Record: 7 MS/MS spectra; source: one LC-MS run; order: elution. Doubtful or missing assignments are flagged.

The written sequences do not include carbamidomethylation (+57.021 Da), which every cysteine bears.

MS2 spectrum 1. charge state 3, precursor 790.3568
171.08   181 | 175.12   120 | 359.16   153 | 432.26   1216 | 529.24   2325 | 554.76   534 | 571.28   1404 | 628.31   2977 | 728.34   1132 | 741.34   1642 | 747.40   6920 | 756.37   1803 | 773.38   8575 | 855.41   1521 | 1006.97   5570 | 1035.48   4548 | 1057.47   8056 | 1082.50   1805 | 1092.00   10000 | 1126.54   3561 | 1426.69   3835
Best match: GEP(+15.99)GP(+15.99)GGRP(+15.99)GFPGTP(+15.99)GMQGPP(+15.99)GER
Confidence: 10%
Runners-up: GEP(+15.99)GPGGRP(+15.99)GFP(+15.99)GTP(+15.99)GMQGPP(+15.99)GER (10%); GEP(+15.99)GP(+15.99)GGRPGFP(+15.99)GTP(+15.99)GMQGPP(+15.99)GER (10%)
Positional isomers that this scan does not fully resolve.
Neutral mass: 2368.049 Da
Peaks accounted for (top candidate): internal P(+15.99)G 171.08 | y1 175.12 | b11 2+ 529.24 | y5 571.28 | y6 628.31 | y22 3+ 728.34 | y7 756.37 | y20 2+ 1006.97 | y21 2+ 1035.48 | b11 1057.47 | y22 2+ 1092.00

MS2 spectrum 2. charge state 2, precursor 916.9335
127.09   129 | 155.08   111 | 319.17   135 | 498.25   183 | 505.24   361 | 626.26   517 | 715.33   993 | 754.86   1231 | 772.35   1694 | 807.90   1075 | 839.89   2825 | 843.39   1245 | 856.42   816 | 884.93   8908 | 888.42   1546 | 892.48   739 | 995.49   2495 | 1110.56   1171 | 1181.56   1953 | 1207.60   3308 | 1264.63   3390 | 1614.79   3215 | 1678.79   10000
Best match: GPP(+15.99)GPM(+15.99)GPPGLAGPP(+15.99)GESGR
Confidence: 45%
Runners-up: GPP(+15.99)GP(+15.99)MGPPGLAGPP(+15.99)GESGR (20%)
Positional isomers that this scan does not fully resolve.
Neutral mass: 1831.852 Da
Peaks accounted for (top candidate): a2 127.09 | b2 155.08 | y3 319.17 | y11-H2O 2+ 498.25 | y5 505.24 | b7 626.26 | y7 715.33 | y16 2+ 754.86 | y8 772.35 | y18-CH4SO 2+ 807.90 | y18 2+ 839.89 | y9 843.39 | y19-CH4SO 2+ 856.42 | p-CH4SO 2+ 884.93 | y19 2+ 888.42 | y11-H2O 995.49 | y12 1110.56 | y13 1207.60 | y14 1264.63 | y18-CH4SO 1614.79 | y18 1678.79

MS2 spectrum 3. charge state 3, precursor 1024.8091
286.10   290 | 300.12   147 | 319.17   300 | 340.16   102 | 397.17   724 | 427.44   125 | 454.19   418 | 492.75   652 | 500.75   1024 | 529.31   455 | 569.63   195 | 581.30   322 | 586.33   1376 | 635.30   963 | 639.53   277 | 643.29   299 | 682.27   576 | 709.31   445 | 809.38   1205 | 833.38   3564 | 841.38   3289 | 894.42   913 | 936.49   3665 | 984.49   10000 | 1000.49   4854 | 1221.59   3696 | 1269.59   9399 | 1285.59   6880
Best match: GPQGLQGQQGGAGPTGPP(+15.99)GEP(+15.99)GDP(+15.99)GPM(+15.99)GPIGSR
Confidence: 10%
Runners-up: GPQGLQGQQGGAGP(+15.99)TGPP(+15.99)GEP(+15.99)GDP(+15.99)GPMGPIGSR (5%); GPQGLQGQQGGAGPTGP(+15.99)P(+15.99)GEP(+15.99)GDP(+15.99)GPMGPIGSR (5%); GPQGLQGQQGGAGPTGPP(+15.99)GEP(+15.99)GDP(+15.99)GP(+15.99)MGPIGSR (5%)
Positional isomers that this scan does not fully resolve.
Neutral mass: 3071.405 Da
Peaks accounted for (top candidate): internal P(+15.99)GD 286.10 | internal P(+15.99)GE 300.12 | y3 319.17 | b4 340.16 | internal PP(+15.99)GE 397.17 | y10 2+ 500.75 | y5 529.31 | b6 581.30 | y6 586.33 | y13 2+ 643.29 | y17-CH4SO 2+ 809.38 | y17 2+ 841.38 | y10-CH4SO 936.49 | y10 1000.49 | y13-CH4SO 1221.59 | y13 1285.59

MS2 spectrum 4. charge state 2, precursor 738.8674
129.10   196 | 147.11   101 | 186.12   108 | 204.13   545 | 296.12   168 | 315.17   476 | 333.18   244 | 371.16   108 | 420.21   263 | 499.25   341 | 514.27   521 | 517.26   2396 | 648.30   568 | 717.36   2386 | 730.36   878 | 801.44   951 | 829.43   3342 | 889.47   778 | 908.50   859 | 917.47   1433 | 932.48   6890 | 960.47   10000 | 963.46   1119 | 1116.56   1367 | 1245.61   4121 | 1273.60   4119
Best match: (+43.01)-LSNRPAFMPSEGK
Confidence: 80%
Runners-up: (+43.01)-ISNRPAFMPSEGK (10%)
The sequence fits with Ile and with Leu.
Neutral mass: 1475.720 Da
Peaks accounted for (top candidate): a1 129.10 | y1 147.11 | y2-H2O 186.12 | y2 204.13 | y3-H2O 315.17 | y3 333.18 | internal PSEG 371.16 | y4 420.21 | y5-H2O 499.25 | b4 514.27 | y5 517.26 | y6 648.30 | p-NH3 2+ 730.36 | a7 801.44 | b7 829.43 | a8 932.48 | b8 960.47 | y9 963.46 | a11 1245.61 | b11 1273.60

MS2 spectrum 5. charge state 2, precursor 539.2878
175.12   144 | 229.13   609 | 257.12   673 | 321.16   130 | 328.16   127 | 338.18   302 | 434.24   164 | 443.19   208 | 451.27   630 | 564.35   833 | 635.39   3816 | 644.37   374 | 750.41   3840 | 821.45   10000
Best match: (+43.01)-GGVADALLYR
Confidence: 85%
Runners-up: none
Chemical formula: C47H76N14O15; Share of listed intensity explained: 98%; Neutral mass: 1076.561 Da; Stretches of unproven order: G1-V3
Peaks accounted for: y1 175.12 | a3 229.13 | b3 257.12 | y2-NH3 321.16 | b4 328.16 | y2 338.18 | y3-NH3 434.24 | b5 443.19 | y3 451.27 | y4 564.35 | y5 635.39 | y6 750.41 | y7 821.45

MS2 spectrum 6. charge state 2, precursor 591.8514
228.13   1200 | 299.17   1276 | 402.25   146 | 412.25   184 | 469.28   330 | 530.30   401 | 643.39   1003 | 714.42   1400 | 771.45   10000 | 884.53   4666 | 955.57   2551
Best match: (+43.01)-ALALGALQNIR
Confidence: 85%
Runners-up: none
Chemical formula: C51H91N17O15; Share of listed intensity explained: 100%; Neutral mass: 1181.688 Da; Stretches of unproven order: A1-L2, N9-R11
Peaks accounted for: b2 228.13 | b3 299.17 | y3 402.25 | b4 412.25 | b5 469.28 | y4 530.30 | y5 643.39 | y6 714.42 | y7 771.45 | y8 884.53 | y9 955.57

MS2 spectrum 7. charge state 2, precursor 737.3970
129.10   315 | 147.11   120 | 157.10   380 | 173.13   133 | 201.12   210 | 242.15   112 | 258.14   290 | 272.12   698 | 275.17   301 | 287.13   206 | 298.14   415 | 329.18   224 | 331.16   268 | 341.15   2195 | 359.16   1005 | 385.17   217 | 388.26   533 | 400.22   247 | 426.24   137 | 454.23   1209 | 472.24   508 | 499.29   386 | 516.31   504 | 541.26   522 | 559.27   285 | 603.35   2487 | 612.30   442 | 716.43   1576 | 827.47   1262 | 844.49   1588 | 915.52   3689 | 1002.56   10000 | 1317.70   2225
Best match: (+43.01)-IDSLSAQLSQLQK
Confidence: 90%
Runners-up: none
Chemical formula: C62H108N18O23; Share of listed intensity explained: 98%; Neutral mass: 1472.779 Da; Stretches of unproven order: none
Peaks accounted for: a1 129.10 | y1 147.11 | b1 157.10 | internal SL-CO 173.13 | internal SL 201.12 | internal QL 242.15 | y2-NH3 258.14 | b2 272.12 | y2 275.17 | internal SAQ 287.13 | internal QLS 329.18 | a3 331.16 | b3-H2O 341.15 | b3 359.16 | y3 388.26 | internal LSAQ 400.22 | b4-H2O 454.23 | b4 472.24 | y4-NH3 499.29 | y4 516.31 | b5-H2O 541.26 | b5 559.27 | y5 603.35 | b6-H2O 612.30 | y6 716.43 | y7-NH3 827.47 | y7 844.49 | y8 915.52 | y9 1002.56 | y12 1317.70

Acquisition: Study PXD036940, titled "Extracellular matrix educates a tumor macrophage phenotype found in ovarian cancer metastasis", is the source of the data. The sample was prepared from Homo sapiens. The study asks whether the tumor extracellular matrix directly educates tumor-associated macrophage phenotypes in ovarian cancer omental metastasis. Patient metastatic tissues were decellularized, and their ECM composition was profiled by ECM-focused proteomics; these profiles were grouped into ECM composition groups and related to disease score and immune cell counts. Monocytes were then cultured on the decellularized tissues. The sample: clinical group: ovarian cancer metastasis; extract: ECM enrichment, urea solubilization, trypsin digest. Digested with trypsin. These spectra were measured on Q Exactive.